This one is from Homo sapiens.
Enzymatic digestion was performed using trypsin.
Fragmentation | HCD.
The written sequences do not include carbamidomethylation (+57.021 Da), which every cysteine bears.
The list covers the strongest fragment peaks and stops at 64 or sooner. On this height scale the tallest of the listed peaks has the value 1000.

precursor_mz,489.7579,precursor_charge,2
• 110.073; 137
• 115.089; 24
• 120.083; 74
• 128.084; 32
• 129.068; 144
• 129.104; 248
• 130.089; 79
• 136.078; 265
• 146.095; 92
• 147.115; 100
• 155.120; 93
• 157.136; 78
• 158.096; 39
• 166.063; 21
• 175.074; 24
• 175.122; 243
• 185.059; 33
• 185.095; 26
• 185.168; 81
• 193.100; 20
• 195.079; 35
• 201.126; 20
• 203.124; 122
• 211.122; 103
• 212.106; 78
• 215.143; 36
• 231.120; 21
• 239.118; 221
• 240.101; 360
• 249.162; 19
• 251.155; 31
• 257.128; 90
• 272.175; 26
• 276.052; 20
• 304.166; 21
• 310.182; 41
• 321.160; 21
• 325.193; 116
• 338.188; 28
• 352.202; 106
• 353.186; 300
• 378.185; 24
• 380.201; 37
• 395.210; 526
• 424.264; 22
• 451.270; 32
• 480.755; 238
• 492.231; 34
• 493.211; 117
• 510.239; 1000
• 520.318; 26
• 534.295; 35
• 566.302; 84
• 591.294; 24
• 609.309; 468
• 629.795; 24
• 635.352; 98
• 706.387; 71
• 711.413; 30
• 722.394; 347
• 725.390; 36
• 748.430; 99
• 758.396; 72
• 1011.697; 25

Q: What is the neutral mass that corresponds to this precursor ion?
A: Taking the proton mass 1.00728 off the m/z and then multiplying by 2 gives 977.501 Da.

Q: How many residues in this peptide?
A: A total of 8 residues.

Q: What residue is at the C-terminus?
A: Arginine [R].

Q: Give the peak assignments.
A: 136.078: imm(Y); 158.096: y1-NH3; 175.122: y1; 239.118: b2-H2O; 240.101: b2-NH3; 257.128: b2; 321.160: y2-NH3; 338.188: y2; 352.202: b3-H2O; 353.186: b3-NH3; 378.185: y3-NH3; 395.210: y3; 451.270: b4-H2O; 480.755: precursor-H2O++; 492.231: y4-H2O; 493.211: y4-NH3; 510.239: y4; 566.302: b5-H2O; 609.309: y5; 722.394: y6

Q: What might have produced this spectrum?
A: QQLVN(+0.98)GYR
Probability: 99%

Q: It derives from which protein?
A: Chondroitin sulfate synthase 2 (CHPF, Q8IZ52), residues 446 to 453.

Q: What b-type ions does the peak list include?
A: b2.